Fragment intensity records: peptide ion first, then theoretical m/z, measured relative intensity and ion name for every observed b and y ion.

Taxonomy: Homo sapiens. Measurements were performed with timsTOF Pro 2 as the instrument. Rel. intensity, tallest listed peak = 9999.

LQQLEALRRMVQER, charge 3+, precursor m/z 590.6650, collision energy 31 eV
242.15 [5473] b2
370.21 [8402] b3
483.29 [9999] b4
579.83 [3147] y9^2+
612.34 [819] b5
644.35 [2629] y10^2+
683.37 [5087] b6
700.89 [3491] y11^2+
764.92 [9008] y12^2+
828.95 [2284] y13^2+
1158.65 [3103] y9
1287.70 [517] y10
1400.78 [4655] y11

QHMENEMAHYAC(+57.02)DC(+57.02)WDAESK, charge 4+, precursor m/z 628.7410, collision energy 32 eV
234.14 [8744] y2
363.19 [3466] y3
434.22 [9496] y4
448.18 [5327] y7^2+
526.21 [3315] b4
549.25 [7436] y5
554.72 [4975] b9^2+
636.25 [4372] b10^2+
640.25 [3366] b5
671.77 [5126] b11^2+
735.33 [9999] y6
751.78 [5073] b12^2+
769.29 [4021] b6
806.81 [3769] y13^2+
809.30 [6987] b13^2+
889.31 [9950] b14^2+
895.36 [3015] y7
900.33 [3115] b7
971.37 [1959] b8
982.35 [4321] b15^2+
993.87 [5981] y16^2+
1010.39 [2712] y8
1108.43 [4021] b9
1170.42 [3215] y9
1241.46 [904] y10
1271.49 [1709] b10

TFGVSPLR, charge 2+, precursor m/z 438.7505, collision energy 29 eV
306.14 [9999] b3
385.26 [5507] y3
472.29 [8861] y4
492.25 [4558] b5
571.36 [4431] y5
589.30 [4746] b6
628.38 [8734] y6
775.45 [6962] y7

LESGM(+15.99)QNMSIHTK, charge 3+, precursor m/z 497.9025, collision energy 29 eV
243.13 [4353] b2
248.16 [5517] y2
330.17 [9999] b3
385.22 [2284] y3
415.71 [5258] y7^2+
479.74 [5644] y8^2+
498.30 [4567] y4
534.22 [2629] b5
553.26 [2802] y9^2+
581.77 [5473] y10^2+
585.34 [3491] y5
625.29 [4655] y11^2+
662.28 [991] b6
673.30 [2932] b12^2+
689.81 [5820] y12^2+
716.38 [7284] y6
776.32 [7885] b7
830.42 [2888] y7
907.36 [1337] b8
958.48 [4870] y8
994.40 [4094] b9
1105.51 [2844] y9

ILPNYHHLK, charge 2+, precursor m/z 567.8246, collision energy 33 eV
397.26 [2903] y3
534.31 [3847] y4
697.38 [1514] y5
811.42 [2208] y6
875.45 [1861] b7
908.47 [9999] y7

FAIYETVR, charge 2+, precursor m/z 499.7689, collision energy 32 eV
219.11 [1183] b2
274.19 [1493] y2
332.20 [1450] b3
375.24 [1211] y3
504.28 [3139] y4
667.34 [9999] y5
780.43 [3759] y6
851.46 [1648] y7